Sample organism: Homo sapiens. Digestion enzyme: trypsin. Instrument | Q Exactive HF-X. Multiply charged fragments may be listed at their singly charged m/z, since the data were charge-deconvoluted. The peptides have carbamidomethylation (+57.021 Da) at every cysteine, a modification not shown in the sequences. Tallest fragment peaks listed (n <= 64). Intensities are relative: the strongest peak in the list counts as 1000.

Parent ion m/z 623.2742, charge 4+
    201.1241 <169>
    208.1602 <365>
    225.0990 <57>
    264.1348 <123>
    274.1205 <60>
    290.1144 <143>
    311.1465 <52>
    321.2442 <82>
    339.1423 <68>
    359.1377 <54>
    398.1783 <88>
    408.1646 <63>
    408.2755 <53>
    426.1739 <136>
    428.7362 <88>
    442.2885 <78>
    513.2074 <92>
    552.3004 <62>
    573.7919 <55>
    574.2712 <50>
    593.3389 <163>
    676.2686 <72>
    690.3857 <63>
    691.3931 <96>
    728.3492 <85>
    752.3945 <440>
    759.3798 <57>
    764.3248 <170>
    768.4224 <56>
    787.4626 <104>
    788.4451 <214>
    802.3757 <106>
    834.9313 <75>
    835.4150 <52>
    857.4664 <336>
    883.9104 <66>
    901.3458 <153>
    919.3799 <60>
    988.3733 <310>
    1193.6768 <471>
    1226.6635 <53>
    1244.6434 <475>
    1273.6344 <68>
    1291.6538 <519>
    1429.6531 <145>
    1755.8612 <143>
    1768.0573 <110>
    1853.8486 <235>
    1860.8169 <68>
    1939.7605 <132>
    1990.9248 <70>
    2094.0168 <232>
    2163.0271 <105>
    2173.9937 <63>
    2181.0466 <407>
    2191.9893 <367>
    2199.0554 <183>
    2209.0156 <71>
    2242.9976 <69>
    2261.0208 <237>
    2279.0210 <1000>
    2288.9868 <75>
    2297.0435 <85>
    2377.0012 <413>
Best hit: LSGGSHSYGGES(+79.97)PR(+6.02)LS(+79.97)PCSSIGK(+4.03)
Match confidence: strong, 95%
Close rivals: none close
Formula: C90[13C]6H152[2H]4N30O41P2S
Mass error: -0.6 ppm
Matched intensity: 43%
Bonds covered: 7 of 22
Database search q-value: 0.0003
Protein: Rap guanine nucleotide exchange factor 1 (RAPGEF1, Q13905)
Protein positions: 334-356
Order taken from the database: G3-S12, P13-S16, P17-S19, G22-K23
Fragment annotation:
208.1602 → y2
321.2442 → y3
408.2755 → y4
752.3945 → y7
1291.6538 → y11
2377.0012 → y22
201.1241 → b2
1193.6768 → y11-H3PO4
1273.6344 → y11-H2O
883.9104 → y16-H3PO4^2+
1853.8486 → y17-H3PO4
1990.9248 → y18-H3PO4
2191.9893 → y21-H3PO4
2279.0210 → y22-H3PO4
225.0990 → internal SH
339.1423 → internal GGSH